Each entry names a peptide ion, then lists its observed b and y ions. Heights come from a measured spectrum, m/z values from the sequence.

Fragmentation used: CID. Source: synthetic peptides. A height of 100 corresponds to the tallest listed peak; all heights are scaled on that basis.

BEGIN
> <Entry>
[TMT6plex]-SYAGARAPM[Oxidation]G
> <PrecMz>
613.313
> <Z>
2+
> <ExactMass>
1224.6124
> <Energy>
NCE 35
Mass,RelativeIntensity,Annotation
223.075,7,y2+
309.655,2,y6++
317.202,29,b1+
320.127,57,y3+
373.684,2,y8++
391.165,17,y4+
418.235,100,b6++
453.753,55,b7++
455.216,4,y9++
480.266,35,b2+
502.280,13,b8++
547.266,18,y5+
551.303,45,b3+
575.797,59,b9++
608.324,3,b4+
618.303,2,y6+
675.324,30,y7+
679.361,21,b5+
746.361,34,y8+
835.462,33,b6+
906.500,15,b7+
909.425,26,y9+
1003.552,13,b8+
END

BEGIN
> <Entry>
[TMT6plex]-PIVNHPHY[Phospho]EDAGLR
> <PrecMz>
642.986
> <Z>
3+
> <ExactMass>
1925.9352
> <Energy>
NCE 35
Mass,RelativeIntensity,Annotation
288.203,2,y2+
345.224,4,y3+
395.742,5,b5++
416.262,72,y4+
440.307,6,b2+
444.269,1,b6++
512.798,12,b7++
520.714,22,y8++
531.289,5,y5+
539.375,9,b3+
569.240,65,y9++
634.313,5,b8++
653.418,25,b4+
660.331,5,y6+
694.791,3,y11++
698.834,5,b9++
744.325,3,y12++
756.348,100,b10++
790.477,62,b5+
791.866,34,b11++
800.867,2,y13++
820.377,15,b12++
876.919,5,b13++
887.530,4,b6+
903.361,18,y7+
1040.420,7,y8+
1137.472,8,y9+
END

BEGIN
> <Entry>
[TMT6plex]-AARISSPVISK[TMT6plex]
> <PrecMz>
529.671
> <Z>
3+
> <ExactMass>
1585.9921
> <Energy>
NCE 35
Mass,RelativeIntensity,Annotation
188.642,2,y1++
264.676,14,b3++
288.700,3,y3++
301.207,3,b1+
321.218,3,b4++
364.734,15,b5++
372.244,3,b2+
376.276,31,y1+
386.760,10,y5++
408.250,31,b6++
430.276,9,y6++
456.777,9,b7++
463.308,100,y2+
506.311,62,b8++
562.853,46,b9++
576.392,83,y3+
606.369,23,b10++
608.385,2,y9++
643.903,11,y10++
675.460,15,y4+
728.462,3,b5+
772.513,44,y5+
815.494,5,b6+
859.545,6,y6+
946.577,3,y7+
1011.615,10,b8+
1059.661,2,y8+
1124.699,5,b9+
1211.731,1,b10+
END

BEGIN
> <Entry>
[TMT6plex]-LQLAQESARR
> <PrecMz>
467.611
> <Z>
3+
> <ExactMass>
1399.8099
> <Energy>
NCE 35
Mass,RelativeIntensity,Annotation
175.119,33,y1+
201.632,2,y3++
245.148,64,y4++
309.670,11,y5++
331.220,3,y2+
343.254,21,b1+
373.699,16,y6++
402.257,8,y3+
409.217,13,y7++
471.313,66,b2+
489.289,22,y4+
529.789,23,y9++
584.397,100,b3+
613.856,88,b9++
618.332,18,y5+
655.434,65,b4+
746.390,8,y6+
783.493,18,b5+
817.427,3,y7+
912.535,18,b6+
930.512,1,y8+
999.567,2,b7+
1070.604,3,b8+
END

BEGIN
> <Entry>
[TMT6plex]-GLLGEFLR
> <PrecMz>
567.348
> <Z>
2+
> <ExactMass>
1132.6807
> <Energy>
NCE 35
Mass,RelativeIntensity,Annotation
175.119,13,y1+
287.192,9,b1+
288.203,4,y2+
400.276,24,b2+
435.271,68,y3+
513.360,24,b3+
570.381,5,b4+
621.336,15,y5+
699.424,100,b5+
734.420,17,y6+
846.492,64,b6+
847.504,25,y7+
959.576,41,b7+
END

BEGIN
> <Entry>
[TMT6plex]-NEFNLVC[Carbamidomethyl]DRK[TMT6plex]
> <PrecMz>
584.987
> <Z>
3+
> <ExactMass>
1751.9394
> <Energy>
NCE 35
Mass,RelativeIntensity,Annotation
188.642,2,y1++
266.692,100,y2++
324.206,9,y3++
344.213,11,b1+
376.276,31,y1+
404.221,5,y4++
453.755,10,y5++
473.256,45,b2+
510.297,10,y6++
532.377,14,y2+
567.319,10,y7++
620.324,12,b3+
640.853,75,y8++
647.404,2,y3+
689.343,12,b9++
705.374,30,y9++
734.367,54,b4+
807.434,6,y4+
847.451,41,b5+
906.503,3,y5+
946.520,20,b6+
1019.587,1,y6+
1106.550,2,b7+
1133.630,1,y7+
1221.577,35,b8+
END

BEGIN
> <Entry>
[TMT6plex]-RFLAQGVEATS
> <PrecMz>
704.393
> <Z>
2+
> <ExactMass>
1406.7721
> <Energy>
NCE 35
Mass,RelativeIntensity,Annotation
386.271,2,b1+
423.263,5,b5++
451.774,11,b6++
501.308,11,b7++
533.340,1,b2+
565.830,100,b8++
601.348,71,b9++
646.424,6,b3+
651.872,52,b10++
717.461,5,b4+
845.519,8,b5+
902.541,4,b6+
1001.609,10,b7+
1130.652,8,b8+
1201.689,6,b9+
END